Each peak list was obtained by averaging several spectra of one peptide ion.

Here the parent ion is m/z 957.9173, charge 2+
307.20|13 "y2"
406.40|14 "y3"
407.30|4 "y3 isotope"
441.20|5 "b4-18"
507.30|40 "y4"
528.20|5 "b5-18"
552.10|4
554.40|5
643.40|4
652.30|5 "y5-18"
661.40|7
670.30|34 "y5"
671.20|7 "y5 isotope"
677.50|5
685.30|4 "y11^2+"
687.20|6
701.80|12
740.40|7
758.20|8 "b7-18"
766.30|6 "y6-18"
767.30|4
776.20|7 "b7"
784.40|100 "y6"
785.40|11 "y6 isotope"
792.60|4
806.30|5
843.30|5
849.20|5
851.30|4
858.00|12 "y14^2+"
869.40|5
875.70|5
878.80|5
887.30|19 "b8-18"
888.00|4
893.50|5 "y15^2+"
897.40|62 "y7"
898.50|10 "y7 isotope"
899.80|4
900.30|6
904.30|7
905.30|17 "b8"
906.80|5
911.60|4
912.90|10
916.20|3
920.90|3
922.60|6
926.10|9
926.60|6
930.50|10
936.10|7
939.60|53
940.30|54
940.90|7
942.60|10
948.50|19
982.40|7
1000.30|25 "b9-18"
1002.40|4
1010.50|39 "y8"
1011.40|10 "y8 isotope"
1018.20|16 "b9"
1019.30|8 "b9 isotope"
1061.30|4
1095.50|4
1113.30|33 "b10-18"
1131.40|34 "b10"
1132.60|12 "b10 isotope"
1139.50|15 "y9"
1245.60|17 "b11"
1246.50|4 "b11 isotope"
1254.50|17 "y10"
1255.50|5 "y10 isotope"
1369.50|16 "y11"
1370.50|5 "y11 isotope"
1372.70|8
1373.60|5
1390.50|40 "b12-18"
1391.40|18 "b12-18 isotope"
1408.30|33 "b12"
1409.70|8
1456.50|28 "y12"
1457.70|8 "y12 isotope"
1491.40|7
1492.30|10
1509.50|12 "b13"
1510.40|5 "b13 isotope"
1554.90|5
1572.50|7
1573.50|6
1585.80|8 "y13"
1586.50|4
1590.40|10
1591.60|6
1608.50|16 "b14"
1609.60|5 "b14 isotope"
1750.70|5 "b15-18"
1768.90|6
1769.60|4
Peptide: EAEESDDELLNYTVC(cam)K [near certain]
Calculated monoisotopic mass: 1913.8201 Da; Bonds covered: 14 of 15

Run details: Derived from Schizosaccharomyces pombe. Peptides were fragmented with CID. Expect fragment mass errors of up to 0.5 m/z.